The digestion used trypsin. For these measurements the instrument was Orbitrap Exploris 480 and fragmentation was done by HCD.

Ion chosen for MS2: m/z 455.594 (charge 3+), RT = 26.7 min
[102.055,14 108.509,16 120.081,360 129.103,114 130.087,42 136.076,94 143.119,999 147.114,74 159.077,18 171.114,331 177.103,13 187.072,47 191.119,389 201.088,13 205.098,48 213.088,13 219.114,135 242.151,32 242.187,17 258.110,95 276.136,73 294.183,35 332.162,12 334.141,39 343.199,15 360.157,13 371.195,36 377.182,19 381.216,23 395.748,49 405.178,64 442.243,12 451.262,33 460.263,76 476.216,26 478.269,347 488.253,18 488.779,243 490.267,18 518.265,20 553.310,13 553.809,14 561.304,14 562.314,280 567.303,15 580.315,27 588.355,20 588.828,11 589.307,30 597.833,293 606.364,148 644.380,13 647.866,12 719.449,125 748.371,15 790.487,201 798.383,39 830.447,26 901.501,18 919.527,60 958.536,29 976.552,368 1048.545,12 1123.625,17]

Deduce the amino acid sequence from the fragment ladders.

The neutral mass of the precursor (m/z 455.594, 3+) is 1363.760 Da.

Series: y; read from: C-terminus; start: water plus a proton (19.018):
y1 147.114: +128.096 = K
y2 294.183: +147.069 = F
y3 381.216: +87.033 = S
y4 478.269: +97.053 = P
y5 606.364: +128.095 = K
y6 719.449: +113.085 = L/I
y7 790.487: +71.038 = A
y8 919.527: +129.040 = E
y9 976.552: +57.025 = G
y10 1123.625: +147.073 = F
Spacing between the final y ion and MH+: 241.14 = perhaps L/I + Q (order unknown)

b series from the N-terminal end, starting value H+ (1.007):
b2 171.114: +170.107 = perhaps A + V, or G + L/I (order unknown)
b3 242.151: +71.037 = A

Sequence with mass gaps: [gap 170.107]AFGEALKPSFK. Mass does not tell L from I, so L stands for either.

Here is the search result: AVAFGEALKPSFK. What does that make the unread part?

170.107 Da is AV, whose residues add up to 170.106.
Peptide mass: 1363.750 Da (calculated).

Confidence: 99%
Identified fragments:
ion	m/z
imm. E	102.055
imm. F	120.081
y1-18	129.103
y1-17	130.087
a2	143.119
y1	147.114
int(GE-28)	159.077
b2	171.114
int(FG-28)	177.103
int(GE)	187.072
int(AF-28)	191.119
int(EA)	201.088
int(FG)	205.098
int(AF)	219.114
b3	242.151
int(LK)	242.187
int(GEA)	258.110
int(AFG)	276.136
y2	294.183
int(PSF)	332.162
int(FGE)	334.141
int(GEAL)	371.195
y3	381.216
y7(2+)	395.748
int(AFGE)	405.178
y8-18(2+)	451.262
y4	478.269
y9(2+)	488.779
y10-18(2+)	553.310
y10-18(2+) iso1	553.809
y10(2+)	562.314
y5-18	588.355
y11-18(2+)	588.828
y11(2+)	597.833
y5	606.364
y6	719.449
y7	790.487
y8	919.527
y9-18	958.536
y9	976.552
y10	1123.625